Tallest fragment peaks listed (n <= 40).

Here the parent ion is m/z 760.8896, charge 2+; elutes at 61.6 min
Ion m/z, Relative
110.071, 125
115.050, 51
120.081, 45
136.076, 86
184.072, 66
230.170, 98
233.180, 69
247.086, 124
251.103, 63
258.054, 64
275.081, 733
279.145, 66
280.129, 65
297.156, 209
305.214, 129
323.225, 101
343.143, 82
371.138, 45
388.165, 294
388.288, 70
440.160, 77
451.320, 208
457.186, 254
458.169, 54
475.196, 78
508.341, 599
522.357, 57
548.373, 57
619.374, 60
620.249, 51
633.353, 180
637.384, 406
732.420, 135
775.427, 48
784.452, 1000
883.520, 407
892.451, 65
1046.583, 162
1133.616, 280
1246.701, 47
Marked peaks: {"y1 +K(tmtpro)": 451.320, "y2 +G": 508.341, "y3 +E": 637.384, "y4 +F": 784.452, "y5 +V": 883.520, "y6 +Y": 1046.583, "y7 +S": 1133.616, "y8 +I": 1246.701, "b2 +NC(cam)": 275.081, "b3 +I": 388.165, "b4 +S": 475.196, "y3-H2O": 619.374, "b2-NH3": 258.054, "b3-NH3": 371.138, "b4-H2O": 457.186, "b4-NH3": 458.169, "b5-H2O": 620.249, "a2": 247.086, "internal-SY": 251.103, "imm. F": 120.081, "imm. Y": 136.076, "intact tag": 305.214}
Shortlist: {"NC(cam)ISYVFEGK(tmtpro)": "very strong"}
Mods: carbamidomethylation on C2 and a TMTpro tag on K10
Intensity explained: 76%
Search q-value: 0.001
Protein: SET binding factor 1 (Sbf1, M0RAP5)
Organism: Rattus norvegicus
Neutral mass: 1519.765 Da

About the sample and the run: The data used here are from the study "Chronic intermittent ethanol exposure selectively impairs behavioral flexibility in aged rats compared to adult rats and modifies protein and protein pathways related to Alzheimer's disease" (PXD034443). The sample is from Rattus norvegicus. Conditions of this sample: material: hippocampus; time: aged (70 weeks old at start); tmt mix: ethanol gavage and water gavage rats; fraction: 22. The protease used was trypsin. The peptides were measured on Q Exactive HF.